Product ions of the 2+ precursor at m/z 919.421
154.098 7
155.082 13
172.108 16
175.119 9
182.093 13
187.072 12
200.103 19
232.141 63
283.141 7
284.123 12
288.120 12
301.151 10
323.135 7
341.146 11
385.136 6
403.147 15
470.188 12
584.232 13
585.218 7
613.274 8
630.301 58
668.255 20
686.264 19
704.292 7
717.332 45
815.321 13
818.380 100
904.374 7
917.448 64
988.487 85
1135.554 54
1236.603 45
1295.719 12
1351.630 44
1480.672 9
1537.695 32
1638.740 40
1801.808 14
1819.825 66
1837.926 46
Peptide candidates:
1) QATGEDTFAVTSPWDGR (prob. 0.99)
PTMs: none
Matched intensity: 80%
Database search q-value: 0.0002
Residues the ladder does not order: Q1-A2, P13-D15
Marked peaks: 172.108 -> a2+; 175.119 -> y1+; 182.093 -> b2-H2O+; 187.072 -> internal-GE; 200.103 -> b2+; 232.141 -> y2+; 283.141 -> b3-H2O+; 284.123 -> b3-NH3+; 288.120 -> internal-TGE; 301.151 -> b3+; 341.146 -> b4-NH3+; 403.147 -> internal-TGED; 470.188 -> b5-NH3+; 584.232 -> b6-H2O+; 585.218 -> b6-NH3+; 613.274 -> y5-NH3+; 630.301 -> y5+; 686.264 -> b7-NH3+; 717.332 -> y6+; 818.380 -> y7+; 904.374 -> b9-NH3+; 917.448 -> y8+; 988.487 -> y9+; 1135.554 -> y10+; 1236.603 -> y11+; 1351.630 -> y12+; 1480.672 -> y13+; 1537.695 -> y14+; 1638.740 -> y15+

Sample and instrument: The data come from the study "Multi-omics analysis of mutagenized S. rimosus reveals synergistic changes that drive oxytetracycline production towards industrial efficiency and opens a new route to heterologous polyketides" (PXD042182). Source organism: Streptomyces rimosus subsp. rimosus. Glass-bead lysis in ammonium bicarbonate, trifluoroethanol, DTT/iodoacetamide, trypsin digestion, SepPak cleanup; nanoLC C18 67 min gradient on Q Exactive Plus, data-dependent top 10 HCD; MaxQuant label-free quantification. Sample conditions: material: cells. Peptides were produced with trypsin as the protease. Fragments with a clear isotope pattern were recalculated as singly charged ions.